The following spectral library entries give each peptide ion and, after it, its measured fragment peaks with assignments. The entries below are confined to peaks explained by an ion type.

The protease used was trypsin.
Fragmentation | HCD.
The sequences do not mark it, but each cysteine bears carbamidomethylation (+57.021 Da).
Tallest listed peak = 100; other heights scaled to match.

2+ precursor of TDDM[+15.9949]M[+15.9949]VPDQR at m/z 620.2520
158.093 3 y1-NH3
175.119 32 y1
189.088 3 a2
217.082 9 b2
263.070 8 int DM[+15.9949]
285.166 3 y2-H2O
286.152 8 y2-NH3
303.178 100 y2
332.110 13 b3
418.205 3 y3
461.134 3 b4-H2O
479.146 3 b4
498.232 5 y4-NH3
515.258 74 y4
562.178 3 b5-CH4SO
614.326 14 y5
697.366 5 y6-CH4SO
761.362 9 y6
844.395 4 y7-CH4SO
Probability: 0.99

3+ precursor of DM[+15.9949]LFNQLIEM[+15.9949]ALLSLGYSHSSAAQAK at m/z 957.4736
120.081 6 imm(F)
218.150 9 y2
243.109 10 int NQ
263.070 100 b2
312.156 8 b3-CH4SO
330.112 5 int EM[+15.9949]A-H2O
346.208 5 y3
348.123 6 int EM[+15.9949]A
356.193 11 int NQL
376.154 48 b3
390.176 8 int FNQ
417.246 9 y4
461.206 9 int IEM[+15.9949]A
488.285 6 y5
495.229 7 a4
503.261 8 int LFNQ
523.222 10 b4
575.320 7 y6
662.347 13 y7
748.298 6 b6-NH3
765.323 7 b6
799.411 10 y8
878.408 6 b7
886.439 16 y9
1049.503 10 y10
1106.523 34 y11
1219.607 15 y12
1306.640 37 y13
1419.726 18 y14
1532.811 7 y15
Probability: 0.99

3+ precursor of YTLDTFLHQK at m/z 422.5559
110.072 14 imm(H)
120.081 12 imm(F)
129.103 5 y1-H2O
136.076 100 imm(Y)
147.113 4 y1
187.144 54 int TL-CO
189.087 4 int DT-CO
197.128 5 int TL-H2O
201.124 6 int LD-CO
215.140 6 int TL
217.082 4 int DT
229.118 7 int LD
237.124 20 a2
251.151 5 int LH
257.161 8 y2-H2O
258.145 11 y2-NH3
265.118 4 b2
266.125 11 int HQ
275.172 9 y2
330.165 5 int TLD
379.210 5 int LHQ
387.220 4 y6^2
398.220 5 int FLH
412.231 24 y3
499.265 4 int TFLH
525.315 12 y4
672.384 10 y5
773.431 11 y6
870.443 4 y7-H2O
888.457 23 y7
Probability: 0.99

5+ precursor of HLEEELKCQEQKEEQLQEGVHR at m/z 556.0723
101.071 20 imm(Q)
102.056 19 imm(E)
110.072 62 imm(H)
175.119 59 y1
223.156 36 a2
251.151 52 b2
312.178 46 y2
380.193 17 b3
411.247 14 y3
468.268 98 y4
509.240 14 b4
579.299 14 y5-H2O
597.312 100 y5
610.286 15 a5
638.278 33 b5
708.339 35 y6-NH3
712.829 15 b11^2
725.371 39 y6
751.364 29 b6
Probability: 0.99

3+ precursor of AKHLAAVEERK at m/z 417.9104
110.072 50 imm(H)
129.103 100 y1-H2O
183.113 5 b2-NH3
200.140 10 b2
223.156 38 int HL-CO
251.151 43 int HL
272.148 13 y4-H2O^2
286.189 5 y2-NH3
303.215 13 y2
319.189 6 b3-H2O
330.689 5 y5^2
337.199 5 b3
393.225 14 int HLAA
415.195 12 int EER
432.258 35 y3
450.285 9 b4
521.321 12 b5
526.798 14 y9^2
543.289 16 y4-H2O
561.300 65 y4
592.358 15 b6
660.367 19 y5
731.404 29 y6
802.443 49 y7
915.524 18 y8
Probability: 0.99